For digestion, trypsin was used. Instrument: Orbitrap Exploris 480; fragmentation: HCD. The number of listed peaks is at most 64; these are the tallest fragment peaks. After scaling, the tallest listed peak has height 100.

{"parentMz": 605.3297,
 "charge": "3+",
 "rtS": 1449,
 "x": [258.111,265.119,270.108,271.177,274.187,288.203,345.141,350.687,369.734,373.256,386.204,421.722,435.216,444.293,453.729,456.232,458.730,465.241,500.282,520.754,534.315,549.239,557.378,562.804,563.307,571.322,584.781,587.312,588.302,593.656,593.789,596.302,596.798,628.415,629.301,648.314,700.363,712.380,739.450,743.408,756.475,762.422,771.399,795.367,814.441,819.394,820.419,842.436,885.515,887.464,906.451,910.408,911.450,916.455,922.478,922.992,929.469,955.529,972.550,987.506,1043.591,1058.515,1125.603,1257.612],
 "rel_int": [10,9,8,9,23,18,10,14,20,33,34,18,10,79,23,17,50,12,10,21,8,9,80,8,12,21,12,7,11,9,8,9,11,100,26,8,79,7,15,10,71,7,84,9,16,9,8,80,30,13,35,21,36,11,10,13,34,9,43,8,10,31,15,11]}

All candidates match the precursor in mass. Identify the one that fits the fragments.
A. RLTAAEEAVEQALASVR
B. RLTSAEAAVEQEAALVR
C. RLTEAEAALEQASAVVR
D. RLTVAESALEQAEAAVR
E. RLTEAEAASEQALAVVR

Answer: E, RLTEAEAASEQALAVVR.

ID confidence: firm
Peak assignments: int EQ (258.111); y2+ (274.187); int SEQ (345.141); b6++ (350.687); y3+ (373.256); b7++ (386.204); b8++ (421.722); y4+ (444.293); b9-H2O++ (456.232); b9++ (465.241); b4+ (500.282); b10-H2O++ (520.754); y5+ (557.378); b5+ (571.322); b11-H2O++ (584.781); b11++ (593.789); y6+ (628.415); b6+ (700.363); y7-NH3+ (739.450); a7+ (743.408); y7+ (756.475); b7+ (771.399); a8+ (814.441); b8+ (842.436); y8+ (885.515); b9+ (929.469); y9-NH3+ (955.529); y9+ (972.550); y10+ (1043.591); b10+ (1058.515); b12+ (1257.612)